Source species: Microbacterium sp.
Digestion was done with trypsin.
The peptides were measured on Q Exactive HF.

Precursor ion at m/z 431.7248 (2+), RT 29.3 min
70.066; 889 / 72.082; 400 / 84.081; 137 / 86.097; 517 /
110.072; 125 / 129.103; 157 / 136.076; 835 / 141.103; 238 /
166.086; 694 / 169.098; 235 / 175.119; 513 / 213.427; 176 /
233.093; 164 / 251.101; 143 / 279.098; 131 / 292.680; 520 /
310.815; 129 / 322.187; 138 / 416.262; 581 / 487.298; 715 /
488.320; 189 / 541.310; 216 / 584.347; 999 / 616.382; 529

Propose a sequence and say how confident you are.
YDPAAVAR
Certainty: near certain, 99%
Competing matches: none close

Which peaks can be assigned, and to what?
175.119 y1; 416.262 y4; 487.298 y5; 584.347 y6; 292.680 y6++; 279.098 b2; 251.101 a2; 141.103 int PA-CO; 169.098 int PA; 70.066 P immonium; 72.082 V immonium; 136.076 Y immonium